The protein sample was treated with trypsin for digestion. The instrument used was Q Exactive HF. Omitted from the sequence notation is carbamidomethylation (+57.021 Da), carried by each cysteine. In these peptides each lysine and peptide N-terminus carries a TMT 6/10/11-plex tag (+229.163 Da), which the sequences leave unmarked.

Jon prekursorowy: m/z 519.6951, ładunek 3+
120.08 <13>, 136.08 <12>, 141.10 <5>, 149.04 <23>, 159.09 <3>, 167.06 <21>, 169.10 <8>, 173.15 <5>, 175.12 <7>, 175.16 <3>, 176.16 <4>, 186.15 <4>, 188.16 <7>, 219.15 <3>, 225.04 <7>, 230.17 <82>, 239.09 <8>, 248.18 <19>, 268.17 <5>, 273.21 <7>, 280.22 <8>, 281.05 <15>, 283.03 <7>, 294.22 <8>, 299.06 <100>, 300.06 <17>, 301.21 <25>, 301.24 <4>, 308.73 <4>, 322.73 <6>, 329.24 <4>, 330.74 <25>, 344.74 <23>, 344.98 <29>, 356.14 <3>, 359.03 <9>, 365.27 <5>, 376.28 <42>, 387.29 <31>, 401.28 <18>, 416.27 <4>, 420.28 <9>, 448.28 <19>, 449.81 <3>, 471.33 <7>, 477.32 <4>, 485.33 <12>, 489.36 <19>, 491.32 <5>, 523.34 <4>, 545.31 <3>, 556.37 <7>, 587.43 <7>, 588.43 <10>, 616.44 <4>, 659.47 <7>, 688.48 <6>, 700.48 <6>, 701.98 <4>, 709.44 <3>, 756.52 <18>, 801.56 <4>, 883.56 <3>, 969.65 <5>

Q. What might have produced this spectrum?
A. KTLPAVLK
Posterior probability: 0.99

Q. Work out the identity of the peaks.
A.
ion	m/z
y1+	376.28
y2+	489.36
y3+	588.43
y4+	659.47
y5+	756.52
b1+	587.43
b1++	294.22
b2+	688.48
b2++	344.74
b3+	801.56
b3++	401.28
b4++	449.81
b5+	969.65
b5++	485.33
int. PAV	268.17
cleaved tag	230.17

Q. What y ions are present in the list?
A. y1, y2, y3, y4 and y5.

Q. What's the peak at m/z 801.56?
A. mz=801.56; ion=b3+; description=the first 3 residues (KTL), charge 1+

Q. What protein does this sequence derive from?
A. Pyrethroid hydrolase Ces2e (Ces2e, Q8BK48), residues 366 to 373.